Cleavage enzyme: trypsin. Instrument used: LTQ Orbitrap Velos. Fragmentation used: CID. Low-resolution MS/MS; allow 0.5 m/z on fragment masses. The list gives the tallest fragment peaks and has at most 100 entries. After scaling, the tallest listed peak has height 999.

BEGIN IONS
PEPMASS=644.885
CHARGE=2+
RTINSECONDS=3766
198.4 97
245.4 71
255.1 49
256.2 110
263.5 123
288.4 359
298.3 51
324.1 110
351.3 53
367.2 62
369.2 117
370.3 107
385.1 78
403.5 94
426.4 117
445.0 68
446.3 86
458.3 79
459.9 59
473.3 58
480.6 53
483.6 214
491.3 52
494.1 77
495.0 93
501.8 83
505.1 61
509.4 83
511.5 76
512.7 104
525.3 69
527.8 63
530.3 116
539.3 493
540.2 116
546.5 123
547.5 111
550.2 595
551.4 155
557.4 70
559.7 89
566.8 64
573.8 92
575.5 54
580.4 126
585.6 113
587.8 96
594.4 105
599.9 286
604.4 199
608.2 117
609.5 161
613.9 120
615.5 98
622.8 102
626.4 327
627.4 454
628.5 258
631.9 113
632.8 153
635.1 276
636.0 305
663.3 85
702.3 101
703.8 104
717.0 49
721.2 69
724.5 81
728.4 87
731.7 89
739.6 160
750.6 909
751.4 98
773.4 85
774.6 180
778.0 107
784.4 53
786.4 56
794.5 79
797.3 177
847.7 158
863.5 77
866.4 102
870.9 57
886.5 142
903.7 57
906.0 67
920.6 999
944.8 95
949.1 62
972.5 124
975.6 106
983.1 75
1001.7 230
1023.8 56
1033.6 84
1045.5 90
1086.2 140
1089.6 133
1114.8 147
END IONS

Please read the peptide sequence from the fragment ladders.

Precursor m/z = 644.885, charge = 2+, neutral mass = 1287.755 Da.

y series (read from the C-terminus; start 19.018, water plus a proton):
y2 288.4: +269.4 = maybe L/I + R; order not shown
y3 403.5: +115.1 = D
y4 550.2: +146.7 = F
y5 663.3: +113.1 = L/I
y6 750.6: +87.3 = S
y7 863.5: +112.9 = L/I
y8 920.6: +57.1 = G
y9 1033.6: +113.0 = L/I
Intact peptide (MH+) less the final y ion: 255.2 = maybe R + V; order not shown

b ladder, starting at 1.007 for a proton, read from the N-terminus:
b ion 256.2: +255.2 = maybe R + V; order not shown
b ion 369.2: +113.0 = L/I
b ion 426.4: +57.2 = G
b ion 539.3: +112.9 = L/I
b ion 626.4: +87.1 = S
b ion 739.6: +113.2 = L/I
b ion 886.5: +146.9 = F
b ion 1001.7: +115.2 = D
b ion 1114.8: +113.1 = L/I
How far from the last b ion to MH+ minus water? 156.0 = R

These singly charged ions give only part of the sequence: [255.2]LGLSLFDLR. L = Leu or Ile.

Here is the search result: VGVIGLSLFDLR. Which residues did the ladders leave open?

255.2: VGV, 255.158 by calculation
Whole peptide: calculated 1287.755 Da, measured 1287.755.

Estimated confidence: very high
Labelled peaks:
* 288.4 = y2
* 403.5 = y3
* 550.2 = y4
* 663.3 = y5
* 750.6 = y6
* 863.5 = y7
* 920.6 = y8
* 1033.6 = y9
* 256.2 = b3
* 369.2 = b4
* 426.4 = b5
* 539.3 = b6
* 626.4 = b7
* 739.6 = b8
* 886.5 = b9
* 1001.7 = b10
* 1114.8 = b11
* 903.7 = y8-17
* 351.3 = b4-18
* 511.5 = a6
* 636.0 = p-18(2+)
* 540.2 = b6 iso1
* 751.4 = y6 iso1